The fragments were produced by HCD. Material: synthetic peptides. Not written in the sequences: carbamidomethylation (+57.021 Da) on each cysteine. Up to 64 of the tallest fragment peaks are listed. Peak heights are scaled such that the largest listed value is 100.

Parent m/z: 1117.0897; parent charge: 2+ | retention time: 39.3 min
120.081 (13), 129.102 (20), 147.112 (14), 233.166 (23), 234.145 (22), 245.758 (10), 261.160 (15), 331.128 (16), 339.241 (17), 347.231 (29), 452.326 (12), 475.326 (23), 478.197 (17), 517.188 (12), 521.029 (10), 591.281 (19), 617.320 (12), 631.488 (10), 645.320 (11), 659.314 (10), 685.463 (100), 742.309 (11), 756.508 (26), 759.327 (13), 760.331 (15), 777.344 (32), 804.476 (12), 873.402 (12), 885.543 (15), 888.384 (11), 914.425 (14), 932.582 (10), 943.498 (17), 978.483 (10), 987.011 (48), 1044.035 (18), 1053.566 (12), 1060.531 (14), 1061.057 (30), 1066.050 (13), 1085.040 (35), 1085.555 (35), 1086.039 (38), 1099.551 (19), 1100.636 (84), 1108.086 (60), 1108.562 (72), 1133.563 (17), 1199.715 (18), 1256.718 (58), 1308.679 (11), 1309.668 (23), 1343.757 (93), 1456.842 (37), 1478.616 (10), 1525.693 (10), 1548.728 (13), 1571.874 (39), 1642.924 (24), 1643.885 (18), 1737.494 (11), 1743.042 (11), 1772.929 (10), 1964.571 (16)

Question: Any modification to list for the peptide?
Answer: Modifications to report: none.

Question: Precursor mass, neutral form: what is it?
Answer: 2232.165 Da, calculated as (m/z − 1.00728) × 2.

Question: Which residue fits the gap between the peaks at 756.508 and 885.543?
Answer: Observed difference: 129.035. Matching residue: glutamate (E). Residue mass: 129.043.

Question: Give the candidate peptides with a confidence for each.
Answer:
* IFSNEADLSGVSQEAPLKLSK (confidence 99%)

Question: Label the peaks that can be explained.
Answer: 685.463: y6; 1343.757: y13; 1100.636: y10; 1108.562: parent-NH3 2+; 1108.086: parent-H2O 2+; 1256.718: y12; 987.011: y19 2+; 1571.874: y15; 1456.842: y14; 777.344: b7; 347.231: y3; 756.508: y7; 1642.924: y16; 233.166: a2; 475.326: y4; 234.145: y2; 129.102: y1-H2O; 591.281: b5; 1199.715: y11; 1044.035: b20 2+; 943.498: y18 2+; 478.197: int(FSNE); 339.241: int(PLK); 1133.563: b11; 331.128: int(SNE); 261.160: b2; 885.543: y8; 147.112: y1; 759.327: b7-H2O; 120.081: imm F; 1548.728: b15; 873.402: b8-NH3; 452.326: int(PLKL)